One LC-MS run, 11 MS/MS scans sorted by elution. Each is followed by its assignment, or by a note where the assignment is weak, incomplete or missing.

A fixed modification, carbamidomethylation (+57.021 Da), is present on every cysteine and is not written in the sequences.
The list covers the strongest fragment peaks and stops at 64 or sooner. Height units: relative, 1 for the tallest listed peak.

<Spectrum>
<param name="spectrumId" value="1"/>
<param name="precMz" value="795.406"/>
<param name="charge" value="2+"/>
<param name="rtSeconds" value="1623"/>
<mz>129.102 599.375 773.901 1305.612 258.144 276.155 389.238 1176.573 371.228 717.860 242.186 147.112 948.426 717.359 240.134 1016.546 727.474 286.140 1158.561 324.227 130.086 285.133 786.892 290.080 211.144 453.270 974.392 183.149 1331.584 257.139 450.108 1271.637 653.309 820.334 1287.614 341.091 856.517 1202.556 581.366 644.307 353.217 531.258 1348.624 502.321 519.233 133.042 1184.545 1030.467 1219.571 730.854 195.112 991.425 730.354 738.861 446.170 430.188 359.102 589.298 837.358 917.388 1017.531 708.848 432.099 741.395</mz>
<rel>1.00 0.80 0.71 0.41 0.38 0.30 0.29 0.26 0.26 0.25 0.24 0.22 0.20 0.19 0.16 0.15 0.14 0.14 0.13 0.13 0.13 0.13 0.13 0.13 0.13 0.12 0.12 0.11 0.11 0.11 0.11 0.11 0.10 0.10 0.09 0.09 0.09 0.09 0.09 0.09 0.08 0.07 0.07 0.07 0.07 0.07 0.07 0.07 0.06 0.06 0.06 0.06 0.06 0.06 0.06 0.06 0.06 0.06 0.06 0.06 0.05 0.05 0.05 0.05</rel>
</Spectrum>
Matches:
* LKECCEK[Carbamyl]PLLEK (prob. 55%)
* LK[Carbamyl]ECCEKPLLEK (prob. 20%)
* [Carbamyl]-LKECCEKPLLEK (prob. 10%)
Protein's organism: Homo sapiens
Assignments under the best match:
mz,ion
129.102,y(1)-H2O
599.375,y(5)
258.144,y(2)-H2O
276.155,y(2)
389.238,y(3)
371.228,b(3)
242.186,b(2)
147.112,y(1)
324.227,PLL internal
130.086,y(1)-NH3
786.892,precursor-NH3 2+
453.270,PLLE internal
1331.584,y(10)-NH3
450.108,ECC internal
820.334,b(6)
1202.556,y(9)-NH3
581.366,y(5)-H2O
353.217,b(3)-H2O
531.258,b(4)
1348.624,y(10)
502.321,y(4)
133.042,imm(C(cam))
1184.545,b(9)-NH3
1219.571,y(9)
730.854,y(11)-NH3 2+ isotope
991.425,b(7)
730.354,y(11)-NH3 2+
738.861,y(11) 2+
432.099,ECC-H2O internal

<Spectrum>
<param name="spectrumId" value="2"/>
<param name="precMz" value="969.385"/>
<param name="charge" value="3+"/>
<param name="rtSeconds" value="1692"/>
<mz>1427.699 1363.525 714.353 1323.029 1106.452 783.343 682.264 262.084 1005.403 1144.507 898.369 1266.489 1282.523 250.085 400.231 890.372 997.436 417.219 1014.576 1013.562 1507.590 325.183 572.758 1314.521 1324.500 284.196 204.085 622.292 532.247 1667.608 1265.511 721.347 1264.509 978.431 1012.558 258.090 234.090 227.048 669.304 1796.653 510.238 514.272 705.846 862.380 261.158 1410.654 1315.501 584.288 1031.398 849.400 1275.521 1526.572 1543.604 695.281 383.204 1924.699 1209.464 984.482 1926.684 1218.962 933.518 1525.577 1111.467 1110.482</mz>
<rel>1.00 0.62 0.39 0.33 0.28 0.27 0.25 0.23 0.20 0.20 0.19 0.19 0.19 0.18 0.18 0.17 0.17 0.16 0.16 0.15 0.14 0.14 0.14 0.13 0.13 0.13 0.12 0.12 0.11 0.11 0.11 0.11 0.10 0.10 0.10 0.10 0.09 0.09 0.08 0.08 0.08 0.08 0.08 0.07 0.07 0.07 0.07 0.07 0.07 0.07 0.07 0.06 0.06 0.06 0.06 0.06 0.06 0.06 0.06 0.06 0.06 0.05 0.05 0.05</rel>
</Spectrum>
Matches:
* TCPLNMQHQECGSPCTDTCS[Formyl]NPQR (prob. 45%)
* TCPLNMQHQECGSPCTDT[Formyl]CSNPQR (prob. 45%)
Protein's organism: Homo sapiens
Assignments under the best match:
mz,ion
1363.525,y(11)
1323.029,y(22) 2+
1106.452,y(9)
682.264,y(11) 2+
262.084,b(2)
1005.403,y(8)
1266.489,y(10)
400.231,y(3)
890.372,y(7)
1507.590,y(13)
325.183,PLN internal
1314.521,y(22)-NH3 2+
1667.608,y(14)
1265.511,y(21)-H2O 2+
721.347,PLNMQH internal
234.090,a(2)
1796.653,y(15)
514.272,y(4)
584.288,PLNMQ internal
1031.398,y(17) 2+
1526.572,b(13)-NH3
1543.604,b(13)
383.204,y(3)-NH3
1924.699,y(16)
1209.464,y(20)-NH3 2+
1525.577,b(13)-H2O
1110.482,b(9)

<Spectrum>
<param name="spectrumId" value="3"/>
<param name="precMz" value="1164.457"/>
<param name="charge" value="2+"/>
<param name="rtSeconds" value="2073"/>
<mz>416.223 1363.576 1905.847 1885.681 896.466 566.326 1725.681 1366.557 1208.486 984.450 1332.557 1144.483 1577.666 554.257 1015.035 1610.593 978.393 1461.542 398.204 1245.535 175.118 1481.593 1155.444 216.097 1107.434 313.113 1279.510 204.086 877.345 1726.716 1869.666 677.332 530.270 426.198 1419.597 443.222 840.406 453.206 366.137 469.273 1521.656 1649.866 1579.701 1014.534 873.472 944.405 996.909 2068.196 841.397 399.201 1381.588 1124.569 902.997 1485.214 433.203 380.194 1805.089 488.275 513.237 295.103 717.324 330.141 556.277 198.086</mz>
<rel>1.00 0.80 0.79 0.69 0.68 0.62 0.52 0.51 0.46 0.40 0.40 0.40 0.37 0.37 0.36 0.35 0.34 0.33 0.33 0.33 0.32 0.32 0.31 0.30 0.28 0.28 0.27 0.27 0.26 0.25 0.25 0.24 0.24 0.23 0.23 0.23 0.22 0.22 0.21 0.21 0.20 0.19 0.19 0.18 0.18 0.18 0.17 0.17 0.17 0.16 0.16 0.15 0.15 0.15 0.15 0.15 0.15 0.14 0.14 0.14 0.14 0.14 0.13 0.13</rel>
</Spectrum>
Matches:
* QSNICDEDSATETCYTYDR (prob. 99%)
PTMs: only the fixed ones | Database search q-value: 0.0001 | Protein's organism: Homo sapiens | Peptide ends: one end was not made by the enzyme | Residues the ladder does not order: Q1-S2, D6-E7, Y17-D18
Assignments:
mz,ion
1885.681,y(15)
1725.681,y(14)
1366.557,y(11)
1208.486,y(9)
554.257,y(4)
978.393,y(7)
175.118,y(1)
1481.593,y(12)
1155.444,precursor-H2O 2+
216.097,b(2)
1107.434,y(8)
313.113,b(3)-NH3
1279.510,y(10)
877.345,y(6)
426.198,b(4)-NH3
443.222,b(4)
453.206,y(3)
717.324,y(5)
330.141,b(3)
198.086,b(2)-H2O

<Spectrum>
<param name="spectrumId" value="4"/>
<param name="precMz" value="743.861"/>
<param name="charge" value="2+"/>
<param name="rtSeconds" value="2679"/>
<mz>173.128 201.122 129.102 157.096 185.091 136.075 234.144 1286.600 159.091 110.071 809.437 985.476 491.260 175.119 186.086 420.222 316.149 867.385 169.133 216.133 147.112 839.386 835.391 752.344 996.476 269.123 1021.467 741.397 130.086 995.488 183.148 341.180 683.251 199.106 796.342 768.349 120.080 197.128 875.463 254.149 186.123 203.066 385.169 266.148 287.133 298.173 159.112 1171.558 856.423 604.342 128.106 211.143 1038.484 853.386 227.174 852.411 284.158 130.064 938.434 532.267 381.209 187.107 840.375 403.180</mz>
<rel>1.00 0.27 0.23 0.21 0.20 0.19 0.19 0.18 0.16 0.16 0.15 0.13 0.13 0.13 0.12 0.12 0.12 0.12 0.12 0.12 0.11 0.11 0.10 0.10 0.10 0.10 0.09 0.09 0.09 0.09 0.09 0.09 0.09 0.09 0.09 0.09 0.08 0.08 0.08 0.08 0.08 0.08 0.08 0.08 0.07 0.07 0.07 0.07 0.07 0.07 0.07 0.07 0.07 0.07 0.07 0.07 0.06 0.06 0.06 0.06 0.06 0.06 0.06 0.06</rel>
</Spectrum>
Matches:
* SIDSVEDHLAWSK (prob. 99%)
PTMs: none | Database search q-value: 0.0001 | Protein's organism: Homo sapiens | Peptide ends: one end was not made by the enzyme | Residues the ladder does not order: S1-I2
Assignments:
mz,ion
173.128,a(2)
201.122,b(2)
129.102,y(1)-H2O
234.144,y(2)
1286.600,y(11)
159.091,imm(W)
110.071,imm(H)
985.476,y(8)
491.260,y(4)
420.222,y(3)
316.149,b(3)
216.133,y(2)-H2O
147.112,y(1)
741.397,y(6)
130.086,y(1)-NH3
203.066,DS internal
385.169,b(4)-H2O
159.112,SV-CO internal
1171.558,y(10)
856.423,y(7)
604.342,y(5)
187.107,SV internal
403.180,b(4)

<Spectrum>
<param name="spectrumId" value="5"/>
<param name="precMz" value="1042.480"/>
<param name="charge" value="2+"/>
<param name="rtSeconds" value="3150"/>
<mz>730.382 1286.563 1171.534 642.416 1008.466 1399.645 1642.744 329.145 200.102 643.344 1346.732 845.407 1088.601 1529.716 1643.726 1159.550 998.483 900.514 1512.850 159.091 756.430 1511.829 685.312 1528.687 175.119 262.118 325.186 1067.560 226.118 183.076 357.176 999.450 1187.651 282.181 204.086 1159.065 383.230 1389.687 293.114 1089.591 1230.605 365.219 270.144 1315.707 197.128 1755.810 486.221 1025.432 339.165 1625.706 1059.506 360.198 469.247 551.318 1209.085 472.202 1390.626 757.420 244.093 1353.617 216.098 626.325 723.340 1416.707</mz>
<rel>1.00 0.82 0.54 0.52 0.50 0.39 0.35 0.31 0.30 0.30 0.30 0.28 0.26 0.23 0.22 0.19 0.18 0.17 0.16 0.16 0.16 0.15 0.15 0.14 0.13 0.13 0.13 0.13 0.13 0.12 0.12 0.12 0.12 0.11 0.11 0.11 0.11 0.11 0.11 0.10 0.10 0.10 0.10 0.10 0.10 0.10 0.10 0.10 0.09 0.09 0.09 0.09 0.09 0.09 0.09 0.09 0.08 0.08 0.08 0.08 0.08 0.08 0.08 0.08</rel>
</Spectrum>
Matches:
* AQELNELDYYDSPSVNAR (prob. 99%)
PTMs: none | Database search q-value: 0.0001 | Protein's organism: Homo sapiens | Peptide ends: one end was not made by the enzyme | Residues the ladder does not order: A1-Q2, P13-S14, N16-A17
Assignments:
mz,ion
730.382,y(7)
1286.563,y(11)
1171.534,y(10)
1008.466,y(9)
1399.645,y(12)
1642.744,y(14)
329.145,b(3)
200.102,b(2)
643.344,y(6)
845.407,y(8)
685.312,b(6)
1528.687,y(13)
175.119,y(1)
183.076,b(2)-NH3
357.176,ELN internal
1755.810,y(15)
486.221,ELNE internal
339.165,ELN-H2O internal
1625.706,b(14)
360.198,y(3)
472.202,NELD internal
244.093,NE internal
216.098,NE-CO internal
626.325,y(6)-NH3

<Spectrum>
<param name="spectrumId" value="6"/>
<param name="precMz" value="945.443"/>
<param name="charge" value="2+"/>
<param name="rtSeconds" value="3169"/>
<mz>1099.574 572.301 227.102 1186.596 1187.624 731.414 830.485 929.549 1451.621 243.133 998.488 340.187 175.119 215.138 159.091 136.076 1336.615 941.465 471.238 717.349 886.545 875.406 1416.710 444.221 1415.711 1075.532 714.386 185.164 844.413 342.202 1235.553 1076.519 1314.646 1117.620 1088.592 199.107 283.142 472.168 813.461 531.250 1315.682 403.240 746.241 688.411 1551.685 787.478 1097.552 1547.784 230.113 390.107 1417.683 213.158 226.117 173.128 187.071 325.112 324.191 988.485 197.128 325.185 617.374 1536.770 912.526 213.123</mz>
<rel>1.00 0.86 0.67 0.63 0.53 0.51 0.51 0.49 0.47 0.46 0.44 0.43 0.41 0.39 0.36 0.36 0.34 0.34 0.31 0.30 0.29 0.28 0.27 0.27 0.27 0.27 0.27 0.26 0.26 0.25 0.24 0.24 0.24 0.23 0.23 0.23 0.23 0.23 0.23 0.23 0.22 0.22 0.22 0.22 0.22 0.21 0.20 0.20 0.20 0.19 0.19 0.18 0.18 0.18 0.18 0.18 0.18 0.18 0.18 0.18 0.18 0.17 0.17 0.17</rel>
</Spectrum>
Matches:
* PEIVDTCSLASPAS[Formyl]VCR (prob. 45%)
* PEIVDTCSLAS[Formyl]PASVCR (prob. 40%)
Protein's organism: Homo sapiens
Assignments under the best match:
mz,ion
227.102,b(2)
1451.621,y(13)
340.187,b(3)
175.119,y(1)
1336.615,y(12)
875.406,y(8)
1075.532,y(10)
1235.553,y(11)
199.107,a(2)
988.485,y(9)

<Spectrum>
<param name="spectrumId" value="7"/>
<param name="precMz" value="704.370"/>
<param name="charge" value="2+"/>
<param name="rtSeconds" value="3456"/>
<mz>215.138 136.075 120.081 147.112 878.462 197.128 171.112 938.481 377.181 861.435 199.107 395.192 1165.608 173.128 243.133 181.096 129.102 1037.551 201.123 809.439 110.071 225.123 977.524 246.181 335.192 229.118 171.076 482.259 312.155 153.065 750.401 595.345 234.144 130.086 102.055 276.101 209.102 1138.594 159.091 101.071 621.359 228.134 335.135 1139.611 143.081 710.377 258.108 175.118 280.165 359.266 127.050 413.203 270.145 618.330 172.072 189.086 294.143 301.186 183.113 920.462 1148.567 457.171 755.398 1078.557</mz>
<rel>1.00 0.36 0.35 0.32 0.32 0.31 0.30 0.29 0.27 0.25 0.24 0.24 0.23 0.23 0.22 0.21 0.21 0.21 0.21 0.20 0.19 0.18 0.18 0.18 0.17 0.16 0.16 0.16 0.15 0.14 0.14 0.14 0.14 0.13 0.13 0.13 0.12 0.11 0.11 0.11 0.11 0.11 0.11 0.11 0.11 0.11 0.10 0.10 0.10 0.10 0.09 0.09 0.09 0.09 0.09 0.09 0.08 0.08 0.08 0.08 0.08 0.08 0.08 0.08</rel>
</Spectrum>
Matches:
* ELSTVQES[Formyl]FLVK (prob. 85%)
PTMs: formylation on S8 | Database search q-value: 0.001 | Protein's organism: Homo sapiens | Residues the ladder does not order: E1-L2, S3-T4, S8-F9
Assignments:
mz,ion
215.138,a(2)
120.081,imm(F)
147.112,y(1)
878.462,y(7)
861.435,y(7)-NH3
1165.608,y(10)
243.133,b(2)
129.102,y(1)-H2O
225.123,b(2)-H2O
977.524,y(8)
246.181,y(2)
312.155,b(3)-H2O
750.401,y(6)
130.086,y(1)-NH3
102.055,a(1)
101.071,imm(Q)
621.359,y(5)
359.266,y(3)
413.203,b(4)-H2O
1148.567,y(10)-NH3

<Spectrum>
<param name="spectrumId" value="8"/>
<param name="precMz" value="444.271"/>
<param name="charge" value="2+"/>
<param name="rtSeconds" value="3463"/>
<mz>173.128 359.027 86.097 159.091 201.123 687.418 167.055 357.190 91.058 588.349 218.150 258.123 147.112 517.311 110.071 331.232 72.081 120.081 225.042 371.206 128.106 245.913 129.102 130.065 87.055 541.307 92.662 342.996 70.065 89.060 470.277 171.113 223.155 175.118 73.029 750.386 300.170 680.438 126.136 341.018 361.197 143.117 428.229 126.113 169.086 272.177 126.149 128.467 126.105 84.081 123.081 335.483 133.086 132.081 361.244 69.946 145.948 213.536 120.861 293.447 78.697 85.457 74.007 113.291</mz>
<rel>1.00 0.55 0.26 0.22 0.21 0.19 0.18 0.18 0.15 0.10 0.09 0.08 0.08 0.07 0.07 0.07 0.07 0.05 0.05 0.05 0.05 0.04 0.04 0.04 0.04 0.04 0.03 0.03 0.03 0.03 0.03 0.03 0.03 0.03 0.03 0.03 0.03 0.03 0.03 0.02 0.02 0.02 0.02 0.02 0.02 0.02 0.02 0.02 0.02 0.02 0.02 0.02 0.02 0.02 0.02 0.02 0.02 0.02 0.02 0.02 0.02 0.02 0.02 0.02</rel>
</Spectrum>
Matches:
* SIVAWLAK (prob. 99%)
PTMs: none | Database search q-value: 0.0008 | Protein's organism: Homo sapiens | Peptide ends: one end was not made by the enzyme | Residues the ladder does not order: S1-I2
Assignments:
mz,ion
173.128,a(2)
86.097,imm(L/I)
159.091,imm(W)
201.123,b(2)
687.418,y(6)
357.190,VAW internal
588.349,y(5)
218.150,y(2)
258.123,AW internal
147.112,y(1)
517.311,y(4)
331.232,y(3)
72.081,imm(V)
371.206,AWL internal
129.102,y(1)-H2O
470.277,IVAW internal
171.113,VA internal
300.170,WL internal
143.117,VA-CO internal
272.177,WL-CO internal
84.081,imm(K-NH3)

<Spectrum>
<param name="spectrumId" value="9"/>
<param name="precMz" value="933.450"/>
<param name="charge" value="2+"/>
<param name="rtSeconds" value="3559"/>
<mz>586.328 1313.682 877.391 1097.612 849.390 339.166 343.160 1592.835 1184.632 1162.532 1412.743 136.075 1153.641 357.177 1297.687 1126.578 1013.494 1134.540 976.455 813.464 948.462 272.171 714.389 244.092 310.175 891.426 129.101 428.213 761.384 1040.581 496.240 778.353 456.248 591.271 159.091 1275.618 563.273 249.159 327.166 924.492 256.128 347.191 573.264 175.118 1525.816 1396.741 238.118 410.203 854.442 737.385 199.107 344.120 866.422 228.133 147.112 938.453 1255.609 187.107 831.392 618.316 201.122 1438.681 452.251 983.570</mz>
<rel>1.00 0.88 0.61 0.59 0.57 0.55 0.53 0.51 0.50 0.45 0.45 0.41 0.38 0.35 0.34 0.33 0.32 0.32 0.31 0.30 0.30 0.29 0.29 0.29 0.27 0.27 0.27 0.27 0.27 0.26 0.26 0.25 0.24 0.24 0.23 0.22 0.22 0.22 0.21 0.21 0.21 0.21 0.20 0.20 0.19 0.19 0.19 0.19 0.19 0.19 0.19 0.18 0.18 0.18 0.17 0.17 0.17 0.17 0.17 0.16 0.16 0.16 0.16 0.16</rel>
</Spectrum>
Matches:
* TPSAAYLWVGT[Formyl]GASEAEK (prob. 70%)
* TPSAAYLWVGTGAS[Formyl]EAEK (prob. 5%)
Assignments under the best match:
mz,ion
877.391,y(9)
339.166,b(4)-H2O
343.160,VGT[Formyl]G internal
1162.532,y(11)
136.075,imm(Y)
357.177,b(4)
976.455,y(10)
244.092,GT[Formyl]G internal
129.101,y(1)-H2O
428.213,b(5)
591.271,b(6)
159.091,imm(W)
1275.618,y(12)
327.166,PSAA internal
256.128,PSA internal
347.191,y(3)
573.264,b(6)-H2O
238.118,PSA-H2O internal
410.203,b(5)-H2O
199.107,b(2)
147.112,y(1)
1438.681,y(13)

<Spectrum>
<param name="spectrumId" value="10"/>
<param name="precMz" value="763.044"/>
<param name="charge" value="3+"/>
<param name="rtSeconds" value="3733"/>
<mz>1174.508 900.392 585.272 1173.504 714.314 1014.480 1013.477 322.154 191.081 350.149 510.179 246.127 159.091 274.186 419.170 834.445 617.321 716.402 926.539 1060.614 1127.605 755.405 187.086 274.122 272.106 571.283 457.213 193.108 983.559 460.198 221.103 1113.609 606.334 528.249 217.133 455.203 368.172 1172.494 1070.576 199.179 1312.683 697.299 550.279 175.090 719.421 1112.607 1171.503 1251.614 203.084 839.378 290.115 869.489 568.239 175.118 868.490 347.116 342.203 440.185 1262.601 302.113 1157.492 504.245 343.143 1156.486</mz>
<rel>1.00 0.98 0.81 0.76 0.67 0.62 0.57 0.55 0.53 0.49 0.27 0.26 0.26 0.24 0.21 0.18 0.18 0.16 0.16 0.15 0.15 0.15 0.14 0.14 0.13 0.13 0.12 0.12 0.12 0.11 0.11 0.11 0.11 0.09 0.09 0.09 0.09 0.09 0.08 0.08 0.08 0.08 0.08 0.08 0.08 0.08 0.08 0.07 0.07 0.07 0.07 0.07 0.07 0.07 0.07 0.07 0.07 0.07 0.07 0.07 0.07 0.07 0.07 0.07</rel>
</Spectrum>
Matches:
* AMSAPGNAQFGQGSGPIVLDDVR (prob. 90%)
PTMs: none | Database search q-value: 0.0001 | Protein's organism: Homo sapiens | Peptide ends: one end was not made by the enzyme | Residues the ladder does not order: A1-M2, A4-F10, G11-Q12, P16-I17
Assignments:
mz,ion
274.186,y(2)
617.321,y(5)
716.402,y(6)
926.539,y(8)
1127.605,y(11)
272.106,b(3)-H2O
983.559,y(9)
1070.576,y(10)
1312.683,y(13)
175.090,a(2)
203.084,b(2)
290.115,b(3)
175.118,y(1)
504.245,y(4)
343.143,b(4)-H2O

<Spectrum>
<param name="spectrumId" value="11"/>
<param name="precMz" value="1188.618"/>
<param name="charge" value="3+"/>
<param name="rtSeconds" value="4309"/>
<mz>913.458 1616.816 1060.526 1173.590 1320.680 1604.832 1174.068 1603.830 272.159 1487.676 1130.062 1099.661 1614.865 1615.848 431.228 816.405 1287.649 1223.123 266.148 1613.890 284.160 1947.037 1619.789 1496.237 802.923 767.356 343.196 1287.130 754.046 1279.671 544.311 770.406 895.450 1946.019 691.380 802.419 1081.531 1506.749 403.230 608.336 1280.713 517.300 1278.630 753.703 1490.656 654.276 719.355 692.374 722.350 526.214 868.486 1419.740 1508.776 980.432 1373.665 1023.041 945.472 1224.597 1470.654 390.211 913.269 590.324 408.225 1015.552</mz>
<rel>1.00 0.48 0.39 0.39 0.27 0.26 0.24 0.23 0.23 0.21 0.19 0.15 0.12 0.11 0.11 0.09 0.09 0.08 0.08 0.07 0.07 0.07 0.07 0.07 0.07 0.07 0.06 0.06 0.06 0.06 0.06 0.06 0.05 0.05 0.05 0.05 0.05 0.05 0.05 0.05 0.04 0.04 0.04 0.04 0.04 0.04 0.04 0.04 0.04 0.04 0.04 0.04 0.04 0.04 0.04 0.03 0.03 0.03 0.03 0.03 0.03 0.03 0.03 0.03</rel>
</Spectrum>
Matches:
* YLAPKGFGGVQVSPPNENVAIHNPFRPWWER selected as M+1 (prob. 55%)
Assignments:
mz,ion
1173.590,y(8)
1130.062,y(18) 2+
1287.649,y(9)
1223.123,y(20) 2+
1287.130,y(21) 2+
1081.531,y(17) 2+
1278.630,y(21)-NH3 2+
692.374,b(14)-H2O 2+

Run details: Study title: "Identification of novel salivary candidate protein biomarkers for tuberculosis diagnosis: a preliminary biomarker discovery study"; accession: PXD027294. The sample analysed here came from Homo sapiens. Sample details: material: saliva. The protease here was trypsin. Data were collected with HCD fragmentation on Q Exactive.